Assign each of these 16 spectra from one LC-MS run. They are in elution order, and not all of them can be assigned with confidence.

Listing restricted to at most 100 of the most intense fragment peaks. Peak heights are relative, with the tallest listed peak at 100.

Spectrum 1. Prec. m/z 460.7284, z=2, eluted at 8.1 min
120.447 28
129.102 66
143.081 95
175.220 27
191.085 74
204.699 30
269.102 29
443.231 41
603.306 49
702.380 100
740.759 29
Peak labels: {"y6": 702.38, "a2": 191.09, "y1-H2O": 129.10, "y5": 603.31}
Possible peptides:
#1 SMVNNDIK | 0.90
Monoisotopic mass: 919.4433 Da
Intensity explained: 51%
From protein: UDP-glucose 4-epimerase (galE, A0A4P9C6I2)

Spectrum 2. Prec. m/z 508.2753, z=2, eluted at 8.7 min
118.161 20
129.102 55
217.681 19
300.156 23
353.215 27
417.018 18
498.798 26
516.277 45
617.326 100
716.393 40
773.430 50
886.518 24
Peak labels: {"y7": 617.33, "y1-H2O": 129.10, "y6": 516.28, "y8": 716.39, "b3": 300.16}
Possible peptides:
#1 EGLVTGGTGPK | 0.90
Monoisotopic mass: 1014.5346 Da
Intensity explained: 59%
From protein: (4Fe-4S)-binding protein (CPZ25_012140, A0A4P9CB53)

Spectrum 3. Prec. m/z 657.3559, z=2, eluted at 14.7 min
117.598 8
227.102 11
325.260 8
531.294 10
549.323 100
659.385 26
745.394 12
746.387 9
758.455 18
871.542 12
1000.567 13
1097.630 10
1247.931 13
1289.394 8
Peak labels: {"y9(2+)": 549.32, "y5": 659.39, "y6": 758.46, "y8": 1000.57, "y7": 871.54, "PE internal": 227.10, "y9": 1097.63, "y4": 531.29}
Possible peptides:
#1 TDPELVKENIR | 0.99
Monoisotopic mass: 1312.6987 Da
Intensity explained: 78%
From protein: Serine--tRNA ligase (CPZ25_006540, A0A4P9C692)

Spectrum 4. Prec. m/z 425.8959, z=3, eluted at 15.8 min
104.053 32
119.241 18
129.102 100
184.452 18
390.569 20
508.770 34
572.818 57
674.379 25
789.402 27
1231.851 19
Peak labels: {"y9(2+)": 572.82, "y8(2+)": 508.77, "immonium M": 104.05, "y6": 789.40, "y5": 674.38}
Possible peptides:
#1 MKNLDELKER | 0.90
Monoisotopic mass: 1274.6653 Da
Intensity explained: 50%
From protein: YtxH domain-containing protein (CPZ25_000155, A0A4P9C3B5)

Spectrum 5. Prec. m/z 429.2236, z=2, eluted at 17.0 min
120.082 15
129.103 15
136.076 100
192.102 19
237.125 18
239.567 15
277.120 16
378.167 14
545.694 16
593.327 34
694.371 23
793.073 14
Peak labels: {"immonium Y": 136.08, "y5": 593.33, "y6": 694.37, "a2": 237.13, "FE internal": 277.12, "immonium F": 120.08, "y1-H2O": 129.10, "TFE internal": 378.17}
Possible peptides:
#1 YTFEVAK | 0.90
Monoisotopic mass: 856.4331 Da
Intensity explained: 79%
From protein: Large ribosomal subunit protein uL23 (rplW, A0A4P9C8C2)

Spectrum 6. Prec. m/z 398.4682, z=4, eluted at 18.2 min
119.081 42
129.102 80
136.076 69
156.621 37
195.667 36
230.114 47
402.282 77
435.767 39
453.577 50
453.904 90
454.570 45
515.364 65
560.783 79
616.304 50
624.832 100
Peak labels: {"y10(2+)": 624.83, "y9(2+)": 560.78, "y3": 402.28, "y4": 515.36}
Possible peptides:
#1 LTQKTEEDMIKVR | 0.90
Monoisotopic mass: 1589.8447 Da
Intensity explained: 35%
From protein: DNA-directed RNA polymerase subunit alpha (rpoA, A0A4P9CA72)

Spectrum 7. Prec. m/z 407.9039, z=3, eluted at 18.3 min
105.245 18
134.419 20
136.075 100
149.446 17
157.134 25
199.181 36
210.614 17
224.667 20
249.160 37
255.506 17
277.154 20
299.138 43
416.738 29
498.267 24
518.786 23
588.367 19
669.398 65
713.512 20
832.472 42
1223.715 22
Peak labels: {"immonium Y": 136.08, "y6": 669.40, "y7": 832.47, "LY-CO internal": 249.16, "a2": 199.18, "y7(2+)": 416.74, "y8(2+)": 498.27, "LY internal": 277.15}
Possible peptides:
#1 ILYYSGKIHK | 0.90
Monoisotopic mass: 1220.6917 Da
Intensity explained: 58%
From protein: Elongation factor G (fusA, A0A4P9C8N5)

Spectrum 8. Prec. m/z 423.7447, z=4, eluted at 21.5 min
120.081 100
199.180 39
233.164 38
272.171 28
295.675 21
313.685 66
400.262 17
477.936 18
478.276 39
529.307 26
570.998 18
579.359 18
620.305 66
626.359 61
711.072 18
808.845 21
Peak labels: {"immonium F": 120.08, "y5(2+)": 313.69, "y5": 626.36, "a2": 233.16, "y2": 272.17, "y4": 529.31, "y13(3+)": 477.94, "y3": 400.26}
Possible peptides:
#1 FIDKLHAAVAPEKPR | 0.90
Monoisotopic mass: 1690.9519 Da
Intensity explained: 60%
From protein: Glutathione biosynthesis bifunctional protein GshAB (gshAB, A0A4P9CAV5)

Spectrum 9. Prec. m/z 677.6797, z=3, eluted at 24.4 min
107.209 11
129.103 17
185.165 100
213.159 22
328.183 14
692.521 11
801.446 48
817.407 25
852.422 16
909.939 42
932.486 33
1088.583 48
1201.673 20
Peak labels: {"a2": 185.17, "y10": 1088.58, "y7": 801.45, "y17(2+)": 909.94, "y8": 932.49, "b2": 213.16, "y11": 1201.67, "y1-H2O": 129.10, "y16(2+)": 852.42, "b3": 328.18}
Possible peptides:
#1 VIDANGEMLGVMPTKEAQK | 0.90
Monoisotopic mass: 2030.0176 Da
Intensity explained: 88%
From protein: Translation initiation factor IF-3 (infC, A0A4P9C753)

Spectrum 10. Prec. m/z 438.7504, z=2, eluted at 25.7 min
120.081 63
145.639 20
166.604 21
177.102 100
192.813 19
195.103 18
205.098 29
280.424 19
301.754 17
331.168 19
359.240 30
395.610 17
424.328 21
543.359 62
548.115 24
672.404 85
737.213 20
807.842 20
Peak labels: {"a2": 177.10, "y6": 672.40, "immonium F": 120.08, "y5": 543.36, "y3": 359.24, "b2": 205.10}
Possible peptides:
#1 GFEALIAR | 0.90
Monoisotopic mass: 875.4865 Da
Intensity explained: 61%
From protein: Peptidase M16 (CPZ25_006510, A0A4P9C6H6)

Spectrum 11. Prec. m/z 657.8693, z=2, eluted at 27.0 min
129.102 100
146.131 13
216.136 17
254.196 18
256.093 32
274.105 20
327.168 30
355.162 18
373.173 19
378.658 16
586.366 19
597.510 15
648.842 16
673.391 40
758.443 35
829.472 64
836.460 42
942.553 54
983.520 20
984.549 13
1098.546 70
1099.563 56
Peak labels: {"y1-H2O": 129.10, "y8": 829.47, "y9": 942.55, "y7": 758.44, "b3-H2O": 256.09, "b3": 274.11, "b4": 373.17, "b4-H2O": 355.16}
Possible peptides:
#1 ADSVIAENIAAIK | 0.90
Monoisotopic mass: 1313.7191 Da
Intensity explained: 47%
From protein: Pyridoxal phosphate homeostasis protein (CPZ25_006770, A0A4P9C6D7)

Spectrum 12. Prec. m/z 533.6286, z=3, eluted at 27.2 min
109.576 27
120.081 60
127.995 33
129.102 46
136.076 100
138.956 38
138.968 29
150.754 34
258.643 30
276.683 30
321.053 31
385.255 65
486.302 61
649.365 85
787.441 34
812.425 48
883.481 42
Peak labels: {"immonium Y": 136.08, "y5": 649.37, "y3": 385.26, "y4": 486.30, "immonium F": 120.08, "y6": 812.43, "b8": 787.44}
Possible peptides:
#1 KAIAQGFAYYTPIR | 0.90
Monoisotopic mass: 1597.8617 Da
Intensity explained: 57%
From protein: Butyryl-CoA:acetate CoA-transferase (CPZ25_020360, A0A4P9CD14)

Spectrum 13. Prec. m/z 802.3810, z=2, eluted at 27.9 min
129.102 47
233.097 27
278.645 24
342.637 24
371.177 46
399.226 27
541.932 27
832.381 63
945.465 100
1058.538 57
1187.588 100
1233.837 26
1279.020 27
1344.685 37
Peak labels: {"y8": 945.47, "y10": 1187.59, "y7": 832.38, "y9": 1058.54, "a2": 233.10, "GVEI internal": 399.23}
Possible peptides:
#1 EMGVEIIEEDNGIR | 0.90
Monoisotopic mass: 1602.7559 Da
Intensity explained: 59%
From protein: UDP-N-acetylglucosamine 1-carboxyvinyltransferase (murA, A0A4P9CA44)

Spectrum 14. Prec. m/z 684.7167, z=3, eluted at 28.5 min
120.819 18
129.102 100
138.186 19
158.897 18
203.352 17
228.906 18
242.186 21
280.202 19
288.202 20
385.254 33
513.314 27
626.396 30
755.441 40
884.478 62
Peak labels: {"y7": 884.48, "y6": 755.44, "y3": 385.25, "y5": 626.40, "y4": 513.31, "b2": 242.19, "y2": 288.20}
Possible peptides:
#1 LKEQGKEELLEEIQPLR | 0.90
Monoisotopic mass: 2051.1263 Da
Intensity explained: 53%
From protein: 5,10-methylenetetrahydrofolate reductase (CPZ25_011930, A0A4P9C970)

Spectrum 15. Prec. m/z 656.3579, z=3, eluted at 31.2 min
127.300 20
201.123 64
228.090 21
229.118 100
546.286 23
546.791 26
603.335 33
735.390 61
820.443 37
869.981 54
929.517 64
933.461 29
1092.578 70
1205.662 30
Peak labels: {"b2": 229.12, "y10": 1092.58, "y9": 929.52, "a2": 201.12, "y13(2+)": 735.39, "y16(2+)": 869.98, "y15(2+)": 820.44, "y11(2+)": 603.34, "y11": 1205.66, "y10(2+)": 546.79, "y5": 546.29}
Possible peptides:
#1 VEVGLTYIYGIGRPTSNK | 0.90
Monoisotopic mass: 1966.0524 Da
Intensity explained: 89%
From protein: Small ribosomal subunit protein uS13 (rpsM, A0A4P9C8H4)

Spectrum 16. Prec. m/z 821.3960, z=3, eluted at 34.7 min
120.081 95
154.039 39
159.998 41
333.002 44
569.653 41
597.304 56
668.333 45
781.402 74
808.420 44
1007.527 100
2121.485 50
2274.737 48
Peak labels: {"y9": 1007.53, "immonium F": 120.08, "y5": 597.30, "y6": 668.33}
Possible peptides:
#1 FAADLDIDKGMFMPEIAPDTHK | 0.60

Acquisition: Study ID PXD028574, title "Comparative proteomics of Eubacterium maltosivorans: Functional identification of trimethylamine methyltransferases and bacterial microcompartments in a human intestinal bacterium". This sample is of Eubacterium maltosivorans origin. Sample conditions: material: cells; medium: basal medium with 2.5 g/L peptone and 2.5 g/L yeast extract; time: late exponential phase. Proteins were subjected to digestion with trypsin. Run on Orbitrap Exploris 480, fragmented with HCD.